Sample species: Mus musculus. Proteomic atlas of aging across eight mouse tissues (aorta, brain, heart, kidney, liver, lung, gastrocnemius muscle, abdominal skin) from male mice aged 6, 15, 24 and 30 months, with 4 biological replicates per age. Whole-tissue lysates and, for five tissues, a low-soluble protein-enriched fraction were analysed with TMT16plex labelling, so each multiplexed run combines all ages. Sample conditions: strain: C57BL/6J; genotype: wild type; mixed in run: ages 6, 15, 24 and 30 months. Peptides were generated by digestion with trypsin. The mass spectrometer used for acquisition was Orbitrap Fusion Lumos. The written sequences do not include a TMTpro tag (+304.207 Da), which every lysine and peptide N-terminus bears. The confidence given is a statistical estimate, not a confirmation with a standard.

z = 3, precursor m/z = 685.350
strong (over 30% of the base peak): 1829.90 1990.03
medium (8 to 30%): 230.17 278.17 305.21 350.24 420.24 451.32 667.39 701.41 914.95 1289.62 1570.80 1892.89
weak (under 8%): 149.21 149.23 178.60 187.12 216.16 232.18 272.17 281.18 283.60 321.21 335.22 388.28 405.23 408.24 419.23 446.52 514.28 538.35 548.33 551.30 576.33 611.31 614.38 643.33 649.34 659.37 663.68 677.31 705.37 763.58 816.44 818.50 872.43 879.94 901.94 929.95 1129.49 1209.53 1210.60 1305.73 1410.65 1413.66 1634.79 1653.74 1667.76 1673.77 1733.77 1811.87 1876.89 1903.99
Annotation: 451.32: y1 +K; 614.38: y2 +Y; 701.41: y3 +S; 816.44: y4 +D; 551.30: y6++ +RE; 1634.79: y11; 420.24: b1 +D; 576.33: b3 +GV; 705.37: b4 +E; 677.31: b9++; 1570.80: y11-CH4SO; 1289.62: b9-CH4SO; 548.33: a3; 305.21: intact tag
Assignment: DGVEM[Oxidation]TREDSYK
ID confidence: 0.90
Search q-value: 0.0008; Taxon: Mus musculus; Observed mass: 2053.028 Da; Residues whose order the peaks leave open: G2-V3, M5-T6, R7-E8